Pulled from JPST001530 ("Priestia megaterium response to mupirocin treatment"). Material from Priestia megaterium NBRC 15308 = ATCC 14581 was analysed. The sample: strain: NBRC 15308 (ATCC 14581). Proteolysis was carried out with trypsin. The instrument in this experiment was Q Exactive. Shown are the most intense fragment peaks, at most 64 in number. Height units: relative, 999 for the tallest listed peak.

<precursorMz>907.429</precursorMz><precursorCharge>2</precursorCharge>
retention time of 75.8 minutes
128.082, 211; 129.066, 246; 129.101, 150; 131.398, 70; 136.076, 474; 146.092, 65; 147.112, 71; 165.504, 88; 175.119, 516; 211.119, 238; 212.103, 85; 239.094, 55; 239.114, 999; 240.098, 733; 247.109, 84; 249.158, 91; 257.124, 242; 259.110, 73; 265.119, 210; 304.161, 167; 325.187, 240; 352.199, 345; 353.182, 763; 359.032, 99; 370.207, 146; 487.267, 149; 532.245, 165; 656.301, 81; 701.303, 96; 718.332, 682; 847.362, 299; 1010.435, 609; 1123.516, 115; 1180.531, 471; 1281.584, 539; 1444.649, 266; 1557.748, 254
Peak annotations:
y1	175.119
y2	304.161
y4	532.245
y5	718.332
y6	847.362
y7	1010.435
y8	1123.516
y9	1180.531
y10	1281.584
y11	1444.649
y12	1557.748
b2	257.124
b3	370.207
y5-NH3	701.303
b2-H2O	239.114
b2-NH3	240.098
b3-H2O	352.199
b3-NH3	353.182
YT-H2O internal	247.109
YT internal	265.119
Imm-Y	136.076
Proposed sequence: QQLYTGLYEWNNER
Confidence: 0.99
Other contenders: nothing close
Formula: C81H116N22O26 | Monoisotopic mass: 1812.8431 Da | Matched intensity: 80% | Bonds covered: 11 of 13 | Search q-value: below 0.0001 | Protein: tRNA threonylcarbamoyl adenosine modification protein YeaZ (yeaZ, A0A0B6ATK9) | Position in protein: 119-132 | Species: Priestia megaterium | Residues the ladder does not order: none